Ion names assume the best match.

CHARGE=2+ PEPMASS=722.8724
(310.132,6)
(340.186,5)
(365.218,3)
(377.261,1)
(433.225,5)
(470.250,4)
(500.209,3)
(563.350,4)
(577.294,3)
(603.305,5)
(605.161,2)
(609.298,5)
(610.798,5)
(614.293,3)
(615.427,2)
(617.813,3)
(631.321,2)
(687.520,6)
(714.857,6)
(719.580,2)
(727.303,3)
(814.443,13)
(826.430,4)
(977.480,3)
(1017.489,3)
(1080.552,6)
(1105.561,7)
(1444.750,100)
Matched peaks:
m/z 1444.750: precursor
m/z 814.443: y7
m/z 1105.561: y9
m/z 1080.552: b9
m/z 340.186: b3
m/z 609.298: y10-NH3²⁺
m/z 563.350: y5
m/z 614.293: b5-NH3
m/z 617.813: y10²⁺
m/z 365.218: y3
m/z 631.321: b5
Top hit: PIEQYHNVVFAK (prob. 75%); alternatively another sequence or form (prob. 25%)
Precursor neutral mass: 1443.730 Da

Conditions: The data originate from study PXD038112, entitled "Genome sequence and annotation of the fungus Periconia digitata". The sample analysed here came from Periconia digitata. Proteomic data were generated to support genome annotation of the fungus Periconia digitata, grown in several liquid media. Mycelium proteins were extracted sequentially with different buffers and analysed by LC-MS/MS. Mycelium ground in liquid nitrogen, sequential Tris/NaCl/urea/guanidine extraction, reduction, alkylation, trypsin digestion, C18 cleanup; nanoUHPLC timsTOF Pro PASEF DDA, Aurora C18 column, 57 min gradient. Sample conditions: strain: Y3 (CNCM I-4278); material: mycelium. Proteolysis was carried out with trypsin. Instrument | timsTOF Pro.